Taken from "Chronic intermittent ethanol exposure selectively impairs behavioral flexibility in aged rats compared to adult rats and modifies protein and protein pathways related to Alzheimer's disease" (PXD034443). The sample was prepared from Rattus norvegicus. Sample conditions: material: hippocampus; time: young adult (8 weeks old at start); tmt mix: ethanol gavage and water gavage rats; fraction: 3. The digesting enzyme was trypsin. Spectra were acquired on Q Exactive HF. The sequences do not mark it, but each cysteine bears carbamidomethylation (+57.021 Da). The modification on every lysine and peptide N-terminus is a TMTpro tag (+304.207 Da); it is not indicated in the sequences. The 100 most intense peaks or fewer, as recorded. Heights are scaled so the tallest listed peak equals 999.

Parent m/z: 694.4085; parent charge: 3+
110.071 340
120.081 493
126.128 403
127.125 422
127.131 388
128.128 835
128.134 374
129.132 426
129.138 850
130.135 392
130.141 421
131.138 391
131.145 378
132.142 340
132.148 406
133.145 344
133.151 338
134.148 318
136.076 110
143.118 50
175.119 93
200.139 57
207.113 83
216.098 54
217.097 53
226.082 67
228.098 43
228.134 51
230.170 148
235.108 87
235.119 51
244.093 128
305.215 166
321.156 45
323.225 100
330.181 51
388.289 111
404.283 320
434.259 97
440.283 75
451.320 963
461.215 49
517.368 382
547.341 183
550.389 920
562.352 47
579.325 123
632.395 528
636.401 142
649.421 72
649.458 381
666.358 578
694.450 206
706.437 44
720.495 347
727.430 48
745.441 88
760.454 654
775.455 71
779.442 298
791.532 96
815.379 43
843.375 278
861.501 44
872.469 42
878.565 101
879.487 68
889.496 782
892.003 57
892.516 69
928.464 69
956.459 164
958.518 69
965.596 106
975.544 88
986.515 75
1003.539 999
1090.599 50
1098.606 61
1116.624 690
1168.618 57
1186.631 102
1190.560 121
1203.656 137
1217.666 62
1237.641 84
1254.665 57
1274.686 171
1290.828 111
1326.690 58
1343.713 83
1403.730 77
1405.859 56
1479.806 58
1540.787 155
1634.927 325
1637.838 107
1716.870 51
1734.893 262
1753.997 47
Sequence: VLDQENLSSAAVVK (confidence 0.99)
Modifications: only the fixed ones
Formula: C79[13C]14H159N19[15N]4O29
Monoisotopic mass: 2080.2025 Da
Share of listed intensity explained: 69%
Backbone bonds with an ion: 13 of 13
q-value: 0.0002
Residues the ladder does not order: none
Annotated peaks: 451.320: y1, 550.389: y2, 649.458: y3, 720.495: y4, 791.532: y5, 878.565: y6, 965.596: y7, 404.283: b1, 517.368: b2, 632.395: b3, 760.454: b4, 889.496: b5, 1003.539: b6, 1116.624: b7, 1203.656: b8, 872.469: b5-NH3, 986.515: b6-NH3, 1098.606: b7-H2O, 1186.631: b8-NH3, 1343.713: b10-H2O, 861.501: a5, 975.544: a6, 200.139: internal-NL-CO, 216.098: internal-DQ-CO, 228.134: internal-NL, 244.093: internal-DQ, 305.215: cleaved tag, 126.128: reporter ion, 127.125: reporter ion, 127.131: reporter ion, 128.128: reporter ion, 128.134: reporter ion, 129.132: reporter ion, 129.138: reporter ion, 130.135: reporter ion, 130.141: reporter ion, 131.138: reporter ion, 131.145: reporter ion, 132.142: reporter ion, 132.148: reporter ion, 133.145: reporter ion, 133.151: reporter ion, 134.148: reporter ion